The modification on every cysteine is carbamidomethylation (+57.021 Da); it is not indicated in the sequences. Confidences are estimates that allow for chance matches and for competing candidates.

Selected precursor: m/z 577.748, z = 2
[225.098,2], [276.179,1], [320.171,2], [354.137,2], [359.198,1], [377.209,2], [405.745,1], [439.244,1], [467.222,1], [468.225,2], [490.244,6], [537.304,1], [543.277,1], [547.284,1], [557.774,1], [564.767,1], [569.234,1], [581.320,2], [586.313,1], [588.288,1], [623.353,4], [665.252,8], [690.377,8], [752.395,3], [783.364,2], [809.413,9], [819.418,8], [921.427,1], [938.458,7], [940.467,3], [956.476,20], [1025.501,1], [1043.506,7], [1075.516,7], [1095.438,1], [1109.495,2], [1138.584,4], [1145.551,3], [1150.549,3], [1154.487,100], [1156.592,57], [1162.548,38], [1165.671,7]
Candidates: {"RDYDDMSPR": "90%"}
Modified residues: none
Calculated monoisotopic mass: 1153.4822 Da
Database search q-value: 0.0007
Protein match: Heterogeneous nuclear ribonucleoprotein K (Hnrnpk, P61979)
Residues: 278-286
Organism: Mus musculus
Precursor neutral mass: 1153.481 Da
Assigned peaks: 359.198: y3 | 490.244: y4 | 569.234: prec-NH3++ | 665.252: b5 | 1154.487: prec

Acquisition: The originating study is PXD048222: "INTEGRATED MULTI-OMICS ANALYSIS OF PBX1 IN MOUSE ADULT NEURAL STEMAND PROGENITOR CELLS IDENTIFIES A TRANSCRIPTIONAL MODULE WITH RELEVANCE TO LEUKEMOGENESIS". In terms of species, the sample is from Mus musculus. Proteins were cut into peptides with trypsin. Spectra from timsTOF Pro 2. Fragment peaks have been charge-reduced to 1+ wherever their charge could be determined.